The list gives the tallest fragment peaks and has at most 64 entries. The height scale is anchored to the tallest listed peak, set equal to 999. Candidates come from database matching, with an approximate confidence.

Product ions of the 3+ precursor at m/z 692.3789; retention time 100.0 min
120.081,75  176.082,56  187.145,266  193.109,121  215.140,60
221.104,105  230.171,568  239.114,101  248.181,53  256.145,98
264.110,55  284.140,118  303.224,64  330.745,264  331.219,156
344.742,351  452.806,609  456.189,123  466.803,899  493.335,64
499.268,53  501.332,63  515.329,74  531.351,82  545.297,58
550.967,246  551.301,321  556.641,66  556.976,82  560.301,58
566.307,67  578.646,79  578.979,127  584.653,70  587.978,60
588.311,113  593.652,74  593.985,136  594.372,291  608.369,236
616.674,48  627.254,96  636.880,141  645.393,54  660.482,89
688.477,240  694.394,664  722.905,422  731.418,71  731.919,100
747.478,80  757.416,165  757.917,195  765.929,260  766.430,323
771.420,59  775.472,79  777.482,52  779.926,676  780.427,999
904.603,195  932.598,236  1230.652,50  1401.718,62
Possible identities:
- [TMT6plex]-TK[TMT6plex]PFPWGDGNHTLF, 99%
Elemental formula: C93[13C]8H145N21[15N]2O24 | Calculated mass: 2074.1042 Da | Mass error: +5.1 ppm | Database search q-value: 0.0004 | Protein match: Cytochrome c oxidase subunit 6A1, mitochondrial (Cox6a1, P43024) | Location: 83-96 | Order taken from the database: P3-F4, H11-F14
Fragment ions:
120.081,75(imm(F))  176.082,56(unknown)  187.145,266(unknown)  193.109,121(unknown)  215.140,60(unknown)
221.104,105(unknown)  230.171,568(cleaved tag)  239.114,101(unknown)  248.181,53(unknown)  256.145,98(unknown)
264.110,55(unknown)  284.140,118(unknown)  303.224,64(a1+)  330.745,264(unknown)  331.219,156(b1+)
344.742,351(b2++)  452.806,609(unknown)  456.189,123(internal PWGD)  466.803,899(b4++)  493.335,64(unknown)
499.268,53(y4-H2O+)  501.332,63(unknown)  515.329,74(b5++)  531.351,82(unknown)  545.297,58(unknown)
550.967,246(unknown)  551.301,321(unknown)  556.641,66(unknown)  556.976,82(unknown)  560.301,58(unknown)
566.307,67(unknown)  578.646,79(unknown)  578.979,127(unknown)  584.653,70(unknown)  587.978,60(unknown)
588.311,113(unknown)  593.652,74(unknown)  593.985,136(unknown)  594.372,291(unknown)  608.369,236(b6++)
616.674,48(unknown)  627.254,96(internal PWGDGN)  636.880,141(b7++)  645.393,54(unknown)  660.482,89(a2+)
688.477,240(b2+)  694.394,664(b8++)  722.905,422(b9++)  731.418,71(unknown)  731.919,100(unknown)
747.478,80(unknown)  757.416,165(unknown)  757.917,195(unknown)  765.929,260(unknown)  766.430,323(unknown)
771.420,59(b10-NH3++)  775.472,79(unknown)  777.482,52(unknown)  779.926,676(b10++)  780.427,999(b10++ isotope)
904.603,195(a4+)  932.598,236(b4+)  1230.652,50(unknown)  1401.718,62(unknown)

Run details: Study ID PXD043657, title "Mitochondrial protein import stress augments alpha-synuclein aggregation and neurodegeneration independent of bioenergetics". Material from Mus musculus was analysed. The proteins were cleaved with trypsin. Instrument | Orbitrap Fusion Lumos.